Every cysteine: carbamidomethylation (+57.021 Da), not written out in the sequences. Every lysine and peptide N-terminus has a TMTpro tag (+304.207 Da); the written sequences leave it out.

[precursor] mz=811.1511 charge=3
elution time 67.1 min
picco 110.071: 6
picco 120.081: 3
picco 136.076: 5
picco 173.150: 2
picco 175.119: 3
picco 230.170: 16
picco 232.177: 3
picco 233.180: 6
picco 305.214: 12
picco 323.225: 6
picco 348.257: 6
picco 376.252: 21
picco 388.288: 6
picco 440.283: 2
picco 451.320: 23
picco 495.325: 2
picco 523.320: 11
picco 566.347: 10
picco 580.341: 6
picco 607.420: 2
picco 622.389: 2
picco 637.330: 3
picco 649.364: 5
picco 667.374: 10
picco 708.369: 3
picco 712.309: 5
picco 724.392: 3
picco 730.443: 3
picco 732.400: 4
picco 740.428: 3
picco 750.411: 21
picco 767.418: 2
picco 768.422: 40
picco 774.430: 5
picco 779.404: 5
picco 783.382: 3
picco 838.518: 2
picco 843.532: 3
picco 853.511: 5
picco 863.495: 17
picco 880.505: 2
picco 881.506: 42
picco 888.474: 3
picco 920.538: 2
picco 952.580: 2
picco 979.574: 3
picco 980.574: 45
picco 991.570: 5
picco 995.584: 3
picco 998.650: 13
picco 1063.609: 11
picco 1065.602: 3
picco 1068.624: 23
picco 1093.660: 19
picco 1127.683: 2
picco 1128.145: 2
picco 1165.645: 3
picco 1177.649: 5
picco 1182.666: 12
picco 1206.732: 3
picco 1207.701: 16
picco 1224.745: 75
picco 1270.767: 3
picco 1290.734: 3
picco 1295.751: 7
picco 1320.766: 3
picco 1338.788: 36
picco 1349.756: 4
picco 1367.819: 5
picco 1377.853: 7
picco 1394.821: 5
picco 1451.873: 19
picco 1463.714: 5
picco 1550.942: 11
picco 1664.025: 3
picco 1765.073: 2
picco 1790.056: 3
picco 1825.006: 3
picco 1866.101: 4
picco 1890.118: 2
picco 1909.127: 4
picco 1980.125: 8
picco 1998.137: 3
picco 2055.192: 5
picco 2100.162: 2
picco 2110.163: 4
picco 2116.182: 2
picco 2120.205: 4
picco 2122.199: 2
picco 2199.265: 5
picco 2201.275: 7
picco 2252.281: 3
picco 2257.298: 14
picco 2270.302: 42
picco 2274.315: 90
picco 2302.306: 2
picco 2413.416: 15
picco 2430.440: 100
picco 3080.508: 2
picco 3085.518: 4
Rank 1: AFGSTIVINPEKDK
Assignment confidence: confident
Calculated monoisotopic mass: 2430.4304 Da; Matched intensity: 48%; Bonds covered: 13 of 13; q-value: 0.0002; Protein match: Cullin-4B (Cul4b, A6JMK5); Location: 558-571; Residues whose order the peaks leave open: none
Ions assigned:
mz,ion
120.081,immonium F
305.214,intact tag
348.257,a1
376.252,b1
451.320,y1
495.325,a2
523.320,b2
566.347,y2
580.341,b3
649.364,b4-H2O
667.374,b4
740.428,a5
750.411,b5-H2O
768.422,b5
774.430,internal PEKD
853.511,a6
863.495,b6-H2O
881.506,b6
952.580,a7
980.574,b7
998.650,y3
1093.660,b8
1127.683,y4
1206.732,y5-H2O
1207.701,b9
1224.745,y5
1320.766,y6-H2O
1338.788,y6
1451.873,y7
1550.942,y8
1664.025,y9
1765.073,y10
1866.101,b12
1909.127,y12

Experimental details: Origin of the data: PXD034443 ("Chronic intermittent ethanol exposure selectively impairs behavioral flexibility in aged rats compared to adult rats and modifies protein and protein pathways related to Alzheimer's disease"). Sample origin: Rattus norvegicus. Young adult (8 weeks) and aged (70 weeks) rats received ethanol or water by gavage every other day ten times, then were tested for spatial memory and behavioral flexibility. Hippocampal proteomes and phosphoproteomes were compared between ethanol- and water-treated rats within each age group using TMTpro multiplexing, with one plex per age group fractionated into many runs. The protein sample was treated with trypsin for digestion. Source instrument: Q Exactive HF.